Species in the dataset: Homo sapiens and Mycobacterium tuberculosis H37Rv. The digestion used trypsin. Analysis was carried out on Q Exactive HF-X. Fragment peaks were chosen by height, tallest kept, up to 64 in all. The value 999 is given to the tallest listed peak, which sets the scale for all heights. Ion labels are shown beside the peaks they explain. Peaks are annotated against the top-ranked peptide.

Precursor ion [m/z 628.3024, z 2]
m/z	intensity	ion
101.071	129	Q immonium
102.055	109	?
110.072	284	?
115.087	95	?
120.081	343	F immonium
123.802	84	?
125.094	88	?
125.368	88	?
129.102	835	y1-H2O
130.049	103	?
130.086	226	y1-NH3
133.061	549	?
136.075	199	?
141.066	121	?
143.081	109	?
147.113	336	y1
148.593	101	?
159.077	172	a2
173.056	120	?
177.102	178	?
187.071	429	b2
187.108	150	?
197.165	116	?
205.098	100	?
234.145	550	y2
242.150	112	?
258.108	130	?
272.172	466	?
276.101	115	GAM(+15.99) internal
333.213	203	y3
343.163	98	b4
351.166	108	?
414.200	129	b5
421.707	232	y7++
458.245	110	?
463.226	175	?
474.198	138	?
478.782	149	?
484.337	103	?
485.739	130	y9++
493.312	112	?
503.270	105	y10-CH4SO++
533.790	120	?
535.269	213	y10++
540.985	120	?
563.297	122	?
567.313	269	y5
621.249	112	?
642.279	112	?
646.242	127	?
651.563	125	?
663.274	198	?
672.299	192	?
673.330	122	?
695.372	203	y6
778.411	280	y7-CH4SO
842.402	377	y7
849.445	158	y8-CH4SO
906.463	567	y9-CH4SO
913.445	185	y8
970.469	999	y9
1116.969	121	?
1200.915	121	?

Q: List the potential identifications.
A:
#1 ADVGAM(+15.99)QSFVSK: 99%

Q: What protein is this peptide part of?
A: Soluble secreted antigen MPT53 (mpt53, P9WG65, Mycobacterium tuberculosis), residues 102 to 113.

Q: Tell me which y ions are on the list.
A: y1, y2, y3, y5, y6, y7, y8, y9 and y10.

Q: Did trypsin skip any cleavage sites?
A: None were missed.